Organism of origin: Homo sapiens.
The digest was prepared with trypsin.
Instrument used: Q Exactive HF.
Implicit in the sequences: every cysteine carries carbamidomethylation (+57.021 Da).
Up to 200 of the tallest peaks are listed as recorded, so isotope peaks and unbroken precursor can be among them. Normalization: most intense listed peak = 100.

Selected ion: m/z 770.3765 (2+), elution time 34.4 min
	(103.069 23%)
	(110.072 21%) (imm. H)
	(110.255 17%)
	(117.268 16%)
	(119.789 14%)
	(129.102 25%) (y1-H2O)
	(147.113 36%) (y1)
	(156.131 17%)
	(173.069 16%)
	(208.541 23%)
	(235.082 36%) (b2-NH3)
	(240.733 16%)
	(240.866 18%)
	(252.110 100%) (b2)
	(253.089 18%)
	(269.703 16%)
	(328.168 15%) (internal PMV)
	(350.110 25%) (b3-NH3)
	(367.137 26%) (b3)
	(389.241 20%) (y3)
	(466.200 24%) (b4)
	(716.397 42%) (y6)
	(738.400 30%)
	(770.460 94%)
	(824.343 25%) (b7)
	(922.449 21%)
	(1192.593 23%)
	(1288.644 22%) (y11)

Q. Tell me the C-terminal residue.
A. It is lysine (K).

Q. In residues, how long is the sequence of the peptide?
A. 13 residues long.

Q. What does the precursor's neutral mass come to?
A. Subtract 1.00728 from the m/z and multiply the result by 2: 1538.738 Da.

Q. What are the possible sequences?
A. NHDVTEQPMVLEK
ID confidence: high
Alternatives: nothing close